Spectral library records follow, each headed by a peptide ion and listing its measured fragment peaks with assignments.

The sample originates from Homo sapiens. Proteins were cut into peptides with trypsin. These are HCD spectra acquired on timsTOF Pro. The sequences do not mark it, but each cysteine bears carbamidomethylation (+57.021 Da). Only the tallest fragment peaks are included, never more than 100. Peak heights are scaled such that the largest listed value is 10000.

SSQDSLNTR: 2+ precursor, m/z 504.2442
{833.416, 3489} [y(7)]
{816.388, 3374} [y(7)-NH3]
{815.405, 508} [y(7)-H2O]
{705.353, 10000} [y(6)]
{687.343, 580} [y(6)-H2O]
{590.437, 434}
{590.327, 6372} [y(5)]
{513.255, 317}
{462.270, 2046}
{451.750, 424}
{425.698, 339}
{408.204, 3027} [y(7)-H2O^2]
{399.198, 481}
{390.212, 3364} [y(3)]
{381.179, 629}
{376.729, 338}
{373.186, 961} [y(3)-NH3]
{358.181, 322}
{352.794, 334}
{331.127, 421} [internal SQD]
{314.100, 417}
{285.122, 418} [b(3)-H2O]
{276.169, 1333} [y(2)]
{273.159, 507}
{244.094, 857} [internal QD]
{243.915, 327}
{227.448, 1251}
{227.416, 1019}
{226.084, 533}
{216.098, 1482} [internal SQ]
{199.070, 410}
{198.088, 606} [internal SQ-H2O]
{181.062, 479}
{175.119, 1583} [y(1)]
{175.071, 2289} [b(2)]
{174.088, 463}
{170.629, 296}
{170.208, 413}
{158.130, 730}
{157.062, 1104} [b(2)-H2O]
{152.058, 348}
{147.076, 3862} [a(2)]
{136.062, 394}
{130.100, 309}
{129.102, 737}
{129.066, 1831}
{127.088, 365}
{120.082, 1248}
Est. probability: 99%

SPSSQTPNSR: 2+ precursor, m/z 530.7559
{876.412, 7399} [y(8)]
{818.651, 1490}
{789.373, 3134} [y(7)]
{689.359, 2433}
{588.307, 2236}
{574.291, 2256} [y(5)]
{517.272, 5407}
{513.255, 5349}
{488.293, 4191}
{473.246, 3671} [y(4)]
{347.491, 1327}
{304.180, 5871}
{303.177, 5487}
{287.171, 1707}
{286.150, 1410}
{262.660, 1317}
{254.114, 1291} [b(3)-H2O]
{244.131, 1745} [a(3)]
{227.426, 10000}
{204.134, 2355}
{200.403, 1453}
{185.092, 5956} [b(2)]
{175.119, 4430} [y(1)]
{170.360, 1747}
{166.510, 1196}
{157.097, 5849} [a(2)]
{131.245, 1323}
Est. probability: 99%

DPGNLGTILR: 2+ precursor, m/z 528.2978
{843.514, 5137} [y(8)]
{786.492, 3862} [y(7)]
{773.455, 4121}
{672.438, 3669} [y(6)]
{658.431, 1904}
{559.447, 1400}
{559.354, 10000} [y(5)]
{520.833, 2708}
{518.831, 2581}
{485.346, 2629}
{384.156, 3645} [b(4)]
{288.204, 1841} [y(2)]
{270.109, 1981} [b(3)]
{269.127, 1431} [internal PGN]
{227.449, 7119}
{227.418, 9810}
{213.088, 3530} [b(2)]
{199.180, 1633}
{185.093, 5708} [a(2)]
{175.120, 4202} [y(1)]
{169.959, 1343}
{153.792, 1298}
{136.076, 2043}
{129.103, 1819}
{127.088, 1472}
{120.081, 1375}
Est. probability: 99%